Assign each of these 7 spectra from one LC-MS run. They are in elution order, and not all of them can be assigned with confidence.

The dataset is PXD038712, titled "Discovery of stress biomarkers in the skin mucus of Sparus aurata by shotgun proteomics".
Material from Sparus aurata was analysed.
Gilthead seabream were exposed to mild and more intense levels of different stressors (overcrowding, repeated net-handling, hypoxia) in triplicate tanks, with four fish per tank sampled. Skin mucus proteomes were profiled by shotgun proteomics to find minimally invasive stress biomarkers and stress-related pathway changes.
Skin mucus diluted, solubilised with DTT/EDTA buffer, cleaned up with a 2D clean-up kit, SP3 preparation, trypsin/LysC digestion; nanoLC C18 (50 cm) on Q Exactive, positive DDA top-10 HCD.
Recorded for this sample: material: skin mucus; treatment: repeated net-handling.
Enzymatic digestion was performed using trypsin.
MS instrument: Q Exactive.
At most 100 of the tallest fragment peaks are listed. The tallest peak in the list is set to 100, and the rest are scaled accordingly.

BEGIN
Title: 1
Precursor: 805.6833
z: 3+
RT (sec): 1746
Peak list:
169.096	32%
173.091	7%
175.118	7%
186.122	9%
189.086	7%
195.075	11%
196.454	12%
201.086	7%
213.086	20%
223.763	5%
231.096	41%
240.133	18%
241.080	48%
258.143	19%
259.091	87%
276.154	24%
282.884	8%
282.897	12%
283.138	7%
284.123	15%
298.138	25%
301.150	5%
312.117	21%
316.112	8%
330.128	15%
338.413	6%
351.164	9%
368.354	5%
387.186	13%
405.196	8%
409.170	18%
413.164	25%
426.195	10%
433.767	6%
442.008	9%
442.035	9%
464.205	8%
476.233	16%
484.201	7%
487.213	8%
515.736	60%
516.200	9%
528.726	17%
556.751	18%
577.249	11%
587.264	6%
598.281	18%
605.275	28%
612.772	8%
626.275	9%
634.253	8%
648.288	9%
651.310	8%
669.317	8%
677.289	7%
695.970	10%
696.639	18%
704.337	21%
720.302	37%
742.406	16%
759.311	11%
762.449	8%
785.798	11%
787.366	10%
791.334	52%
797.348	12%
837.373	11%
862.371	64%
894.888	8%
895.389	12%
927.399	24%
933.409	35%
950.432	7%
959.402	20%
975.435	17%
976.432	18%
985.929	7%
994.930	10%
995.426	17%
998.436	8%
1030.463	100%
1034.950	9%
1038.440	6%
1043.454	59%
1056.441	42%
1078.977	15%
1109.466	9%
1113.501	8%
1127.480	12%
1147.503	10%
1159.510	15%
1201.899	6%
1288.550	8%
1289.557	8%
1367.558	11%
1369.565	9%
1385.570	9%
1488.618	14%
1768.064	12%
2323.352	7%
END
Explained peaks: none made
Best candidate: unidentified

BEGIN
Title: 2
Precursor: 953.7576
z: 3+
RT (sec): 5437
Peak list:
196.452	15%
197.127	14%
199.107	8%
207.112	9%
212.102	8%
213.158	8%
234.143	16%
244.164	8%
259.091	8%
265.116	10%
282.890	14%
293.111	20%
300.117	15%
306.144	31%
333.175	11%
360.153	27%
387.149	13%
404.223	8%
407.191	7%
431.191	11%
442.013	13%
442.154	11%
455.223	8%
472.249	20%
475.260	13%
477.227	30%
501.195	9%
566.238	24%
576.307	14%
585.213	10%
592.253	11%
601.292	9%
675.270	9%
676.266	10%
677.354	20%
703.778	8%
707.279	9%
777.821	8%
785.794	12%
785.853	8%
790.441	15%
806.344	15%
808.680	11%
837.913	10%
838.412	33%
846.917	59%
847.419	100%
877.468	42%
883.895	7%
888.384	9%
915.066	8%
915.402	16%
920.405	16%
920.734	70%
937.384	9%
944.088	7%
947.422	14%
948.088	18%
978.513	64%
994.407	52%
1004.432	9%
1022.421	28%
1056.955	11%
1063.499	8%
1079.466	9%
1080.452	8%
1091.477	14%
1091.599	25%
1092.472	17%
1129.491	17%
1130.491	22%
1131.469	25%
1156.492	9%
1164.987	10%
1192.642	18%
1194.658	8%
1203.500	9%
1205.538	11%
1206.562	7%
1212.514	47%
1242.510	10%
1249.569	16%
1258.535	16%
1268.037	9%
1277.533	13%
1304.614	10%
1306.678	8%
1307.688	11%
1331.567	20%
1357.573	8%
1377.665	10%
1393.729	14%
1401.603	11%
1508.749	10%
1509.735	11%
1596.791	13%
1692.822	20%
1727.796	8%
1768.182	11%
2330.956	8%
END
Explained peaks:
| m/z | ion |
|---|---|
| 197.127 | b2 |
| 333.175 | y3 |
| 477.227 | y5 |
| 566.238 | y11^2+ |
| 592.253 | y6 |
| 601.292 | b6 |
| 707.279 | y7 |
| 806.344 | y8 |
| 920.405 | y27^3+ |
| 920.734 | y27^3+ 13C |
| 937.384 | y9 |
| 947.422 | p-H2O^3+ |
| 994.407 | y10 |
| 1022.421 | y20^2+ |
| 1129.491 | y22^2+ |
| 1131.469 | y11 |
| 1156.492 | y23-NH3^2+ |
| 1242.510 | y12-NH3 |
| 1331.567 | y26^2+ |
| 1401.603 | y14 |
| 1727.796 | b17 |
Best candidate: VPFDAATLHESSAMAAQHGMVDDGSGEK at M+1
P(correct): 90%
Modifications: none
Bonds covered: 13 of 27

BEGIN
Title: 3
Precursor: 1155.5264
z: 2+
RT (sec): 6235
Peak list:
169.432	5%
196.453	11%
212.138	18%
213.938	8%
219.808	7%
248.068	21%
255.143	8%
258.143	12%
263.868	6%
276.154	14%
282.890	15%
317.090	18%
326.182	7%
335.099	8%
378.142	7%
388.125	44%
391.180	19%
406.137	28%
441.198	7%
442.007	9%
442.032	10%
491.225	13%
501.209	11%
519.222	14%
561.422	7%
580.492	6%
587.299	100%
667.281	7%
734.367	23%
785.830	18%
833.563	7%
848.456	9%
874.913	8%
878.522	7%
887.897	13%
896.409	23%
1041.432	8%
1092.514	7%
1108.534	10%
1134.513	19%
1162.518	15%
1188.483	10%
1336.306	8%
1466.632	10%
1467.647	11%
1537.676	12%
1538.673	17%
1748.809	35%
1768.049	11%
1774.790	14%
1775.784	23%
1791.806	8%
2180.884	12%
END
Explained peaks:
| m/z | ion |
|---|---|
| 248.068 | b2 |
| 255.143 | PR[+0.9840] internal |
| 258.143 | y2-H2O |
| 276.154 | y2 |
| 317.090 | b3-H2O |
| 326.182 | PR[+0.9840]A internal |
| 335.099 | b3 |
| 378.142 | a4 |
| 388.125 | b4-H2O |
| 391.180 | y3 |
| 406.137 | b4 |
| 441.198 | PVDE internal |
| 491.225 | a5 |
| 501.209 | b5-H2O |
| 519.222 | b5 |
| 587.299 | y5 |
| 734.367 | y6 |
| 887.897 | y15-NH3^2+ |
| 896.409 | y15^2+ |
| 1108.534 | y9 |
| 1466.632 | y12 |
| 1467.647 | y12 13C |
| 1537.676 | y13 |
| 1538.673 | y13 13C |
| 1774.790 | y15-NH3 |
| 1775.784 | y15-NH3 13C |
| 1791.806 | y15 |
Best candidate: SC[+57.0215]SALPR[+0.9840]ADQDTC[+57.0215]LFPVDEK
P(correct): 99%
Modifications: carbamidomethylation on C2, citrullination on R7 and carbamidomethylation on C13
Bonds covered: 11 of 19

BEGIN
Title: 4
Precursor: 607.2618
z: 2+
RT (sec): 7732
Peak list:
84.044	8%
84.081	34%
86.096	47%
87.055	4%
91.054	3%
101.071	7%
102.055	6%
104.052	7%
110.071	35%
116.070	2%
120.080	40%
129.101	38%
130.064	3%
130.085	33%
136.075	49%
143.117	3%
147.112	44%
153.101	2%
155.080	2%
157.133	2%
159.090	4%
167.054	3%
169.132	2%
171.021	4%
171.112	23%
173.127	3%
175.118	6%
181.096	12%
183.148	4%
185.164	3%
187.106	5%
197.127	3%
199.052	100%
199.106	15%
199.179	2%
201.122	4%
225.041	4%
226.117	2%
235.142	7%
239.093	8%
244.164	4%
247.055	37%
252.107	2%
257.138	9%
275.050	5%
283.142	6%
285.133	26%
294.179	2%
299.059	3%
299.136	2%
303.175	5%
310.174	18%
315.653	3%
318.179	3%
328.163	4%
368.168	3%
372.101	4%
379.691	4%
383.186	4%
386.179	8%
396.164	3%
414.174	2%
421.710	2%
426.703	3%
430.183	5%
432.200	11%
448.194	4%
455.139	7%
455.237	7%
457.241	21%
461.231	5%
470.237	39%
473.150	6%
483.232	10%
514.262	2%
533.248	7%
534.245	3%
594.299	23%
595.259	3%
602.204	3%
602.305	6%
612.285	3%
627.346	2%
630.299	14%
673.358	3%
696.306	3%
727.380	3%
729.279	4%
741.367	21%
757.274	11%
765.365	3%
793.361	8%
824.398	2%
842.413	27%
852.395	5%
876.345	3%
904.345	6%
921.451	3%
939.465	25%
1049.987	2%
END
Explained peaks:
| m/z | ion |
|---|---|
| 84.081 | K-NH3 immonium |
| 104.052 | M immonium |
| 110.071 | H immonium |
| 120.080 | F immonium |
| 129.101 | y1-H2O |
| 130.085 | y1-NH3 |
| 136.075 | Y immonium |
| 147.112 | y1 |
| 171.112 | PT-CO internal |
| 181.096 | PT-H2O internal |
| 199.106 | PT internal |
| 247.055 | a2 |
| 257.138 | FH-CO internal |
| 275.050 | b2 |
| 285.133 | FH internal |
| 310.174 | y2 |
| 368.168 | TFH-H2O internal |
| 372.101 | b3 |
| 386.179 | TFH internal |
| 421.710 | y6^2+ |
| 432.200 | FHF internal |
| 448.194 | HFY internal |
| 455.139 | b4-H2O |
| 457.241 | y3 |
| 461.231 | y7-H2O^2+ |
| 470.237 | y7^2+ |
| 473.150 | b4 |
| 483.232 | PTFH internal |
| 533.248 | TFHF internal |
| 594.299 | y4 |
| 595.259 | FHFY internal |
| 602.204 | b5-H2O |
| 630.299 | PTFHF internal |
| 729.279 | a6 |
| 741.367 | y5 |
| 757.274 | b6 |
| 793.361 | PTFHFY internal |
| 824.398 | y6-H2O |
| 842.413 | y6 |
| 876.345 | a7 |
| 904.345 | b7 |
| 921.451 | y7-H2O |
| 939.465 | y7 |
Best candidate: C[+39.9949]MPTFHFYK
P(correct): 75%

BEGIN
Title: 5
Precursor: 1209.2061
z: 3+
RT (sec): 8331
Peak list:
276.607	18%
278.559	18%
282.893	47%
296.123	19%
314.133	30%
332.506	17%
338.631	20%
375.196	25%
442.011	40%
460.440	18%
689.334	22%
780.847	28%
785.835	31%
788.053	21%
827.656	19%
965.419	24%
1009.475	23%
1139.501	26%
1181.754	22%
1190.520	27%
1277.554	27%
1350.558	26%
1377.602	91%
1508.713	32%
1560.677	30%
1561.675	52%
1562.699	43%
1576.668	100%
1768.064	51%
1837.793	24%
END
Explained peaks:
| m/z | ion |
|---|---|
| 296.123 | PDT-H2O internal |
| 314.133 | PDT internal |
| 375.196 | y4 |
| 689.334 | y6 |
| 965.419 | b18-H2O^2+ |
| 1190.520 | y10 |
| 1277.554 | y11 |
| 1377.602 | b12 |
| 1561.675 | b28^2+ |
| 1576.668 | y14 |
Best candidate: KGSGQEFHDDLYPDTVGTTPAMSADEWWQGGNK at M+1
P(correct): 60%

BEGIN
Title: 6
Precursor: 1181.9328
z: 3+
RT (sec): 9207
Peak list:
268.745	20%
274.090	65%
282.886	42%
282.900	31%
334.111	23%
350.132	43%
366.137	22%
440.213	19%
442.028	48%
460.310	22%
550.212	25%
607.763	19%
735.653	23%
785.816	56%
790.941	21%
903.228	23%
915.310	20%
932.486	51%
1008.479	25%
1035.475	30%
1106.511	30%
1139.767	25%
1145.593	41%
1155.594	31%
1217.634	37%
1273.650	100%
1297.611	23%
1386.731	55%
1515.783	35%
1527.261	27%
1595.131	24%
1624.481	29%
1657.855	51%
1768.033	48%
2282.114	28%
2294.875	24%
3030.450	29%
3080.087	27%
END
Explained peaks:
| m/z | ion |
|---|---|
| 350.132 | b3 |
| 460.310 | y4 |
| 932.486 | y8 |
| 1035.475 | b9 |
| 1106.511 | b10 |
| 1145.593 | y10 |
| 1273.650 | y12 |
| 1386.731 | y13 |
| 1515.783 | y14 |
| 1657.855 | y16 |
Best candidate: DAYVAESWLAGQEPLVRAAELGANVDEVESLIK at M+1
P(correct): 50%
Close rivals: DAYVAESWLAGQ[+0.9840]EPLVRAAELGANVDEVESLIK 40%
Deamidation and a 13C precursor both add about 1 Da.

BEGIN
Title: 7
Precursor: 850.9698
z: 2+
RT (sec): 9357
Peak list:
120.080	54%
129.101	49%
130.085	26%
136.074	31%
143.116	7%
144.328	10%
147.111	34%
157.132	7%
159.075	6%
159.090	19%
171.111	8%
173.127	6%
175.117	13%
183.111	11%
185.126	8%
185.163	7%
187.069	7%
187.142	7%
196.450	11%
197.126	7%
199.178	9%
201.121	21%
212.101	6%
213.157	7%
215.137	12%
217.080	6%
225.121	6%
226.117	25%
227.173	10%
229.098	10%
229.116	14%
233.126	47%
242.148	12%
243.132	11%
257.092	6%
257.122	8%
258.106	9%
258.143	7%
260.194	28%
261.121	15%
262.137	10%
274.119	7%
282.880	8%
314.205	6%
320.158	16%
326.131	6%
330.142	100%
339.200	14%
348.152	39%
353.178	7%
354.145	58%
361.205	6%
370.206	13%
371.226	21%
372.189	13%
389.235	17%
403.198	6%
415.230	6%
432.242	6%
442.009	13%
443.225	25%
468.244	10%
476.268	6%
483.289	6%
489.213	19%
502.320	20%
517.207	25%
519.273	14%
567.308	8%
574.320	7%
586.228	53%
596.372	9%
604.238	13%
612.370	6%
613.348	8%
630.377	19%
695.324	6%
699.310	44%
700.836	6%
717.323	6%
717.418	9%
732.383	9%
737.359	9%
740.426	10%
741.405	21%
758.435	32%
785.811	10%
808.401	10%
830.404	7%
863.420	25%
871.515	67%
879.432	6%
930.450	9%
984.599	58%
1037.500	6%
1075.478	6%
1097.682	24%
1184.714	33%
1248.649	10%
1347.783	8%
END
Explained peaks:
| m/z | ion |
|---|---|
| 129.101 | y1-H2O |
| 130.085 | y1-NH3 |
| 136.074 | Y immonium |
| 147.111 | y1 |
| 173.127 | SL-CO internal |
| 183.111 | SL-H2O internal |
| 199.178 | LL-CO internal |
| 201.121 | SL internal |
| 215.137 | LE-CO internal |
| 225.121 | LE-H2O internal |
| 227.173 | LL internal |
| 229.098 | a2 |
| 233.126 | PY-CO internal |
| 242.148 | LQ internal |
| 243.132 | LE internal |
| 257.092 | b2 |
| 257.122 | QQ internal |
| 260.194 | y2 |
| 261.121 | PY internal |
| 314.205 | SLL internal |
| 330.142 | PYS-H2O internal |
| 348.152 | PYS internal |
| 354.145 | b3 |
| 370.206 | LQQ internal |
| 371.226 | y3-H2O |
| 389.235 | y3 |
| 483.289 | LLQQ internal |
| 489.213 | a4 |
| 502.320 | y4 |
| 517.207 | b4 |
| 574.320 | PYSLL internal |
| 586.228 | b5-H2O |
| 604.238 | b5 |
| 612.370 | y5-H2O |
| 613.348 | y5-NH3 |
| 630.377 | y5 |
| 699.310 | b6-H2O |
| 717.323 | b6 |
| 740.426 | y6-H2O |
| 741.405 | y6-NH3 |
| 758.435 | y6 |
| 830.404 | b7 |
| 871.515 | y7 |
| 984.599 | y8 |
| 1097.682 | y9 |
| 1184.714 | y10 |
| 1347.783 | y11 |
Best candidate: C[+39.9949]LPYSLLLQQLELK
P(correct): 75%